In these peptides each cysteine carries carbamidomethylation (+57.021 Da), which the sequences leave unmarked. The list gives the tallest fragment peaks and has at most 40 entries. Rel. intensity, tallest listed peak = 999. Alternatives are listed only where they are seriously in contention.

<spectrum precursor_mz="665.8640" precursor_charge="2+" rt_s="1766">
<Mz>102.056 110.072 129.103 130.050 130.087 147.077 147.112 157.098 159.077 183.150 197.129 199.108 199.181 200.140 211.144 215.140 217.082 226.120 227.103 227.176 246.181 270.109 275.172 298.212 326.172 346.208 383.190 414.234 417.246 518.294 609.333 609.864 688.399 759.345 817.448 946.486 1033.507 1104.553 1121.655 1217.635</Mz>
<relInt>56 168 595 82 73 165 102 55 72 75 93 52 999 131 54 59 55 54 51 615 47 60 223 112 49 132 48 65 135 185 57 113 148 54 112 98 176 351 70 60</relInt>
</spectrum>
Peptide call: LLASEEGITAAKQ, very high
PTMs: none; Elemental formula: C57H99N15O21; Matched intensity: 69%; Cleavages seen: 11 of 12; Termini: one end was not made by the enzyme
Assignments: immonium E = 102.056 | y1-NH3 = 130.050 | y1 = 147.077 | internal-AS = 159.077 | internal-IT-H2O = 197.129 | a2 = 199.181 | internal-AK = 200.140 | internal-IT = 215.140 | internal-SE = 217.082 | b2 = 227.176 | y2 = 275.172 | b3 = 298.212 | y3 = 346.208 | y4 = 417.246 | y5 = 518.294 | y7 = 688.399 | y8 = 817.448 | y9 = 946.486 | y10 = 1033.507 | y11 = 1104.553 | y12 = 1217.635

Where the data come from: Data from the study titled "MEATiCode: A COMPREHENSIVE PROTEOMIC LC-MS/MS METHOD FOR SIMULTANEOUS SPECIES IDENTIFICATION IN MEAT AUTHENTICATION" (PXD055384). Sample details: extract: ammonium bicarbonate protein extract, tryptic digest. Cleaved with trypsin. Tandem mass spectra were obtained on Q Exactive by means of HCD fragmentation.